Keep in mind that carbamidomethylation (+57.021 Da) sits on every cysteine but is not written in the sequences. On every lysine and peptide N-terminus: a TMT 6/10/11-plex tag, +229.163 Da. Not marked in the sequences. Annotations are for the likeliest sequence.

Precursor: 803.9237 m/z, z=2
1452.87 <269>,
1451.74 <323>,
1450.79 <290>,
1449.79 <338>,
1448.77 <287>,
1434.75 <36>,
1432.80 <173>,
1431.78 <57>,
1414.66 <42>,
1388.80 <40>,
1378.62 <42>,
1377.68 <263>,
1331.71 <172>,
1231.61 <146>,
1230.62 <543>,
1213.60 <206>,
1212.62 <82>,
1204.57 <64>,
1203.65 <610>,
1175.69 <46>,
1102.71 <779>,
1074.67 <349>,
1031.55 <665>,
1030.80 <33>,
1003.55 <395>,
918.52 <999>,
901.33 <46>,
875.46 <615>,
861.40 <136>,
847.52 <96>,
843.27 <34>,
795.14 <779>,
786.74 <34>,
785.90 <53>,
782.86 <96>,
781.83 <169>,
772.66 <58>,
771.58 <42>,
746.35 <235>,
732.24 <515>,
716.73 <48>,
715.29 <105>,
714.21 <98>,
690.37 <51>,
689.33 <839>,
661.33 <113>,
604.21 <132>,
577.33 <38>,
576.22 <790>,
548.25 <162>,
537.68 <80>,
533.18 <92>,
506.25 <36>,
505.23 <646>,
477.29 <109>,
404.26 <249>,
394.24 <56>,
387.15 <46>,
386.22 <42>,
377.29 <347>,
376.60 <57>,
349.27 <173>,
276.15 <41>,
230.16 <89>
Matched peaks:
276.15  y2+
404.26  y3+
533.18  y4+
604.21  y5+
732.24  y6+
861.40  y7+
918.52  y8+
1031.55  y9+
1102.71  y10+
1230.62  y11+
377.29  b1+
505.23  b2+
576.22  b3+
689.33  b4+
746.35  b5+
875.46  b6+
1003.55  b7+
1074.67  b8+
1203.65  b9+
1331.71  b10+
1432.80  b11+
386.22  y3-H2O+
387.15  y3-NH3+
715.29  y6-NH3+
843.27  y7-H2O+
901.33  y8-NH3+
1212.62  y11-H2O+
1213.60  y11-NH3+
1414.66  b11-H2O+
349.27  a1+
477.29  a2+
548.25  a3+
661.33  a4+
847.52  a6+
1175.69  a9+
795.14  p-H2O++
506.25  b2+ isotope
577.33  b3+ isotope
690.37  b4+ isotope
1204.57  b9+ isotope
1231.61  y11+ isotope
Shortlist:
- FQALGEQAEQTR	99%
Formula: C66[13C]4H112N19[15N]O23
Calculated mass: 1605.8314 Da
Precursor mass error: +0.9 ppm
Explained intensity: 80%
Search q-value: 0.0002
Species: Paratrimastix pyriformis
Observed mass: 1605.833 Da

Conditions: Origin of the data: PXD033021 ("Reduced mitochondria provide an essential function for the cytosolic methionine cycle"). The sample derives from Paratrimastix pyriformis. The sample: material: cells; tmt channels: differential centrifugation subcellular fractions (LOPIT). The digestion used trypsin. Instrument: Orbitrap Fusion (fragmentation by CID). MS2 resolution: low (0.5 m/z tolerance).